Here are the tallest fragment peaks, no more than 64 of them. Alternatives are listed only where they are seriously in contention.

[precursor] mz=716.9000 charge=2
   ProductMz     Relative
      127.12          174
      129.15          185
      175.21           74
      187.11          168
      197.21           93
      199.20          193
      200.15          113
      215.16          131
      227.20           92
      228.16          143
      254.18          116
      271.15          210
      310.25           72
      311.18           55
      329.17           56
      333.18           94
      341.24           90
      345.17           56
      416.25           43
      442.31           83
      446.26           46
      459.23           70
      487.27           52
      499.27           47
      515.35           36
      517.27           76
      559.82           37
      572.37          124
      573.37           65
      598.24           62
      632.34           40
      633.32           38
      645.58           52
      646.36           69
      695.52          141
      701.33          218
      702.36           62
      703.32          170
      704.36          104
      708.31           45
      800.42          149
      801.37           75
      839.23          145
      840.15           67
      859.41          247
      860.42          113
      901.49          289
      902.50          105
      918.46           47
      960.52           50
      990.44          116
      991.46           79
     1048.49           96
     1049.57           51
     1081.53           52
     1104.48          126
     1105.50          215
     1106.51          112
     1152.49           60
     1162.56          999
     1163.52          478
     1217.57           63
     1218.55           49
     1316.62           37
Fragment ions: 175.21 (y1) | 254.18 (b2-NH3) | 271.15 (b2) | 310.25 (b3-H2O) | 345.17 (y3) | 442.31 (y8-H2O++ or y4-NH3) | 459.23 (y4) | 515.35 (b5-NH3) | 572.37 (y5) | 633.32 (b6) | 701.33 (y6) | 702.36 (y6 isotope) | 800.42 (y7) | 801.37 (y7 isotope) | 901.49 (y8) | 902.50 (y8 isotope) | 1048.49 (y9) | 1049.57 (y9 isotope) | 1105.50 (y10) | 1106.51 (y10 isotope) | 1162.56 (y11) | 1163.52 (y11 isotope) | 1316.62 (y12-NH3)
Top hit: VK[Carbamyl]GGFTVELNGIR
P(correct): 0.45
Also possible: [Carbamyl]-VKGGFTVELNGIR (0.40)
Same sequence; the site is what is uncertain.

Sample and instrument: The digest was prepared with trypsin. Instrument: Orbitrap Fusion (fragmentation by HCD). Fragment m/z values are accurate only to about 0.5.